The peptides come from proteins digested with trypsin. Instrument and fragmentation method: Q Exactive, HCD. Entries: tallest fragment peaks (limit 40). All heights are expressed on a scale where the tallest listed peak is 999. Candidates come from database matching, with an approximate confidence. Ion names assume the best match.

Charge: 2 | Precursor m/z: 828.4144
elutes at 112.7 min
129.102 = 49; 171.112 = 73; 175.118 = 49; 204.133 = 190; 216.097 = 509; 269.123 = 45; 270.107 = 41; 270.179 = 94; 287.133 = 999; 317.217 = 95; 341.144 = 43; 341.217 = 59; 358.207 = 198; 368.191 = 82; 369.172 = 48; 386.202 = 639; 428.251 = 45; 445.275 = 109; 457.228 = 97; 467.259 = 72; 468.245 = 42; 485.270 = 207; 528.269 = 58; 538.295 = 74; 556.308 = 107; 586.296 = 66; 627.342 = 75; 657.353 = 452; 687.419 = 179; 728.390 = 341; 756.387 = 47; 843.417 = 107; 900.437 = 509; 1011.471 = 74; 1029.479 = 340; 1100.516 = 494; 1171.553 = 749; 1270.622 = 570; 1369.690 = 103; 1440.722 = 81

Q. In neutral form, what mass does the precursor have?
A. 1654.814 Da, found by subtracting 1.00728 from the m/z and multiplying the difference by 2.

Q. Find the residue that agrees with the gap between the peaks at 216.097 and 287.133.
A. They sit 71.036 apart, and that matches alanine (A) (residue mass 71.037).

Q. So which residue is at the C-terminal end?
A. K, lysine.

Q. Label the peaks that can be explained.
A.
129.102  y1-H2O
171.112  AV internal
204.133  y2
216.097  b2
269.123  b3-H2O
270.107  b3-NH3
270.179  AVV internal
287.133  b3
317.217  y3
341.144  PDQ internal
341.217  AVVA internal
358.207  a4
368.191  b4-H2O
369.172  b4-NH3
386.202  b4
428.251  y4-NH3
445.275  y4
467.259  b5-H2O
468.245  b5-NH3
485.270  b5
538.295  b6-H2O
556.308  b6
627.342  b7
657.353  y6
728.390  y7
756.387  b8
843.417  y8
900.437  y9
1011.471  y10-H2O
1029.479  y10
1100.516  y11
1171.553  y12
1270.622  y13
1369.690  y14
1440.722  y15

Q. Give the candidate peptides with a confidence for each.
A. SQAVVAAEGDAPDQLGK (very high)

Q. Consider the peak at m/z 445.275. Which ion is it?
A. The peak at m/z 445.275 comes from y4, that is, the last 4 residues (QLGK), charge 1+.